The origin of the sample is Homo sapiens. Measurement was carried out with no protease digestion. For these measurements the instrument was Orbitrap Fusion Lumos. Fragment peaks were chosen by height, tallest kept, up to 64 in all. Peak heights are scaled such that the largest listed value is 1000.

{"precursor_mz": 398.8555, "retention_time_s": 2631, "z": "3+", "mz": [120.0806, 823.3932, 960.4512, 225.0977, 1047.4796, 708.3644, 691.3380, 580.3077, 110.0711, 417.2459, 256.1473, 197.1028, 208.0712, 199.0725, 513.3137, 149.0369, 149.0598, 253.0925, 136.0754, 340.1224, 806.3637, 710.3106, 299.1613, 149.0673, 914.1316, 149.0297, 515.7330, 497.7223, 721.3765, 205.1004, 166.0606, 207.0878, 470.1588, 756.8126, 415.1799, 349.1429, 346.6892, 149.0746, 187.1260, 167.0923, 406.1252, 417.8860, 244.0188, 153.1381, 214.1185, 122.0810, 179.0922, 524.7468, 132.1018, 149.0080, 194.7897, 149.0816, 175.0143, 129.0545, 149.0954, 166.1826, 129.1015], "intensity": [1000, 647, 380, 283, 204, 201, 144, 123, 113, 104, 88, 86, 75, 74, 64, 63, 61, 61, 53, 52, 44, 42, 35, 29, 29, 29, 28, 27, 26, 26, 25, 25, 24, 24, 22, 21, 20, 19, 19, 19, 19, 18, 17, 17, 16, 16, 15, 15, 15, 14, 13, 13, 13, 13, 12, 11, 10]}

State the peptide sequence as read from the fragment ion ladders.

The precursor, m/z 398.8555 with charge state 3+, has neutral mass 1193.545 Da.

With water plus a proton (19.018) as the starting point, the y ladder from the C-terminus reads:
y1 132.1018: +113.0840 = L/I
y3 417.2459: +285.1441 = a gap consistent with E + R, or V + W
y4 580.3077: +163.0618 = Y
y5 708.3644: +128.0567 = Q
y6 823.3932: +115.0288 = D
y7 960.4512: +137.0580 = H
y8 1047.4796: +87.0284 = S
The last y ion falls 147.07 short of MH+, which corresponds to F

So far the sequence reads FSHDQY{285.1441}L, with masses in place of the unread parts. Read L as L or I.

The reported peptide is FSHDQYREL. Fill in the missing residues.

285.1441 Da is RE, whose residues add up to 285.144.
Peptide mass: 1193.547 Da (calculated).

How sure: 99%
Identified fragments: 132.1018 = y1 | 417.2459 = y3 | 580.3077 = y4 | 708.3644 = y5 | 823.3932 = y6 | 960.4512 = y7 | 1047.4796 = y8 | 691.3380 = y5-17 | 806.3637 = y6-17 | 515.7330 = y8-17^2+ | 197.1028 = internal SH-28 | 207.0878 = internal SH-18 | 225.0977 = internal SH | 253.0925 = internal HD | 340.1224 = internal SHD | 110.0711 = Imm-H | 120.0806 = Imm-F | 136.0754 = Imm-Y